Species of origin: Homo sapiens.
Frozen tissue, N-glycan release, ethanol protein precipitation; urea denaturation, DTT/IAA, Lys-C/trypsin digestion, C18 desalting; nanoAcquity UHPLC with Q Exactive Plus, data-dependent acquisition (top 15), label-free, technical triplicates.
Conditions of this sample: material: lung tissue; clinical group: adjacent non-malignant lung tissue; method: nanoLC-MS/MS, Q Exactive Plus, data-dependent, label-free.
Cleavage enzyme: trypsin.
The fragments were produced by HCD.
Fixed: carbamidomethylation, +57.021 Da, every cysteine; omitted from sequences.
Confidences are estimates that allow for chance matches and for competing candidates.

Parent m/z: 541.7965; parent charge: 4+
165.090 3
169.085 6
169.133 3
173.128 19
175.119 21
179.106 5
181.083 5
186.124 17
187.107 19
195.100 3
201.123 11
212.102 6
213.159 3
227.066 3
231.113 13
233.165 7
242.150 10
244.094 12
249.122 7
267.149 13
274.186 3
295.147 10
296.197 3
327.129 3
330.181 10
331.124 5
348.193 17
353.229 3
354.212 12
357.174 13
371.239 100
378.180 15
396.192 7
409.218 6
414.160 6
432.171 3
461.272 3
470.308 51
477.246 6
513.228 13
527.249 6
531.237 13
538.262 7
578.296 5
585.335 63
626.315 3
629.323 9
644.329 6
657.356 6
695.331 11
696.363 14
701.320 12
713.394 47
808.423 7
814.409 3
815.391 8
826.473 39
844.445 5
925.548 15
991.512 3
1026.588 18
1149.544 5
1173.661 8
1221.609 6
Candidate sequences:
1) VSN[Deamidated]QTLSLFFTVLQDVPVR (confidence 65%)
2) VSNQ[Deamidated]TLSLFFTVLQDVPVR (confidence 35%)
Positional isomers that this scan does not fully resolve.
Source protein: Alpha-2-macroglobulin (A2M, P01023)
Location: 1422-1440
Species: Homo sapiens
Fragment ions (top candidate): int LS-CO 173.128 | y1 175.119 | y3^2 186.124 | b2 187.107 | int LS 201.123 | int VL 213.159 | int FT-H2O 231.113 | int LQ 242.150 | int N[Deamidated]Q 244.094 | int FT 249.122 | y2 274.186 | int VPV 296.197 | int SN[Deamidated]Q 331.124 | y6-H2O^2 348.193 | y3-H2O 353.229 | y3-NH3 354.212 | int LQD 357.174 | y3 371.239 | int FFT-H2O 378.180 | int FFT 396.192 | int SN[Deamidated]QT 432.171 | y4 470.308 | b5-H2O 513.228 | b5 531.237 | y5 585.335 | b6-H2O 626.315 | b6 644.329 | y6-NH3 696.363 | y6 713.394 | y7 826.473 | b8 844.445 | y8 925.548 | b9 991.512 | y9 1026.588 | y10 1173.661 | b11-H2O 1221.609